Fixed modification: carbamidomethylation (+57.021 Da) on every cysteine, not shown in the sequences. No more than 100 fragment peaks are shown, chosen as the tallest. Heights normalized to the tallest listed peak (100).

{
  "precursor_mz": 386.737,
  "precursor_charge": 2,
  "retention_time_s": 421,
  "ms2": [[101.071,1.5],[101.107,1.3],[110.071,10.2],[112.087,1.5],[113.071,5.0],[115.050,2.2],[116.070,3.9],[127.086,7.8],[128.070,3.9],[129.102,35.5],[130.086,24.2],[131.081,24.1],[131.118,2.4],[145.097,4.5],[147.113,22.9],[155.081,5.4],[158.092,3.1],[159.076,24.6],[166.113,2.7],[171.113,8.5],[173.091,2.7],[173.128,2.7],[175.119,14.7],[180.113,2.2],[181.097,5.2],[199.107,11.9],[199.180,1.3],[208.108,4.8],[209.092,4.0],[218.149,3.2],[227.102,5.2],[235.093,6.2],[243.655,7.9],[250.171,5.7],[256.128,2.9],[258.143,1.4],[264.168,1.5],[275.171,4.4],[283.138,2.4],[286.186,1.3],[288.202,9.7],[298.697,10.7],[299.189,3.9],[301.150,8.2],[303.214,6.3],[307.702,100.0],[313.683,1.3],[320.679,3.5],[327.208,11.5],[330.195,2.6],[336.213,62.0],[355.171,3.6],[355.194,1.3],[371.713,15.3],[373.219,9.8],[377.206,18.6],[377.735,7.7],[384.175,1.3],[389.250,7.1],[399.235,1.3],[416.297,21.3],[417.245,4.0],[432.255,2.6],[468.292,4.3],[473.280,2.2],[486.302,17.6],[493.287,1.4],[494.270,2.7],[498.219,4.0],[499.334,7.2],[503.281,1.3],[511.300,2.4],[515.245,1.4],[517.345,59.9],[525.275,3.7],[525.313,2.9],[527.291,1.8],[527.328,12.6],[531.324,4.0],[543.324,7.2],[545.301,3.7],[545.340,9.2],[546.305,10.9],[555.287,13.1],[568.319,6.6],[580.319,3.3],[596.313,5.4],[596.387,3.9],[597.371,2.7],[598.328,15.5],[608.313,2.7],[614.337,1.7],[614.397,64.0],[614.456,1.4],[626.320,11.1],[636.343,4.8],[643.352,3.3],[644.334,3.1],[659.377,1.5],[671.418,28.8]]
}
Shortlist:
1) TGPTLRK (prob. 99%)
Mods: none; Cleavages seen: 6 of 6; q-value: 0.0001; Protein: Translation initiation factor IF-3, mitochondrial (MTIF3, Q9H2K0); Residues: 153-159; Observed mass: 771.459 Da
Peaks accounted for:
- immonium K, 101.107
- immonium R-NH3, 112.087
- internal GP-CO, 127.086
- y1-H2O, 129.102
- y1-NH3, 130.086
- a2, 131.081
- y1, 147.113
- internal GP, 155.081
- b2, 159.076
- internal PT-CO, 171.113
- internal PT-H2O, 181.097
- internal PT, 199.107
- y4-H2O++, 250.171
- b3, 256.128
- y2-NH3, 286.186
- y5-H2O++, 298.697
- y5-NH3++, 299.189
- y2, 303.214
- y5++, 307.702
- b6++, 313.683
- y6-H2O++, 327.208
- y6++, 336.213
- prec-H2O++, 377.735
- y3, 416.297
- internal PTLR, 468.292
- y4-H2O, 499.334
- y4, 517.345
- y5-H2O, 596.387
- y5-NH3, 597.371
- y5, 614.397
- y6, 671.418

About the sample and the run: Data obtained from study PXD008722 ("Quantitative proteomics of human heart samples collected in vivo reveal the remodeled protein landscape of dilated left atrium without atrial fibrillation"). The sample under study is from Homo sapiens. Proteolytic enzyme: trypsin. MS2 spectra: HCD, acquired on Q Exactive.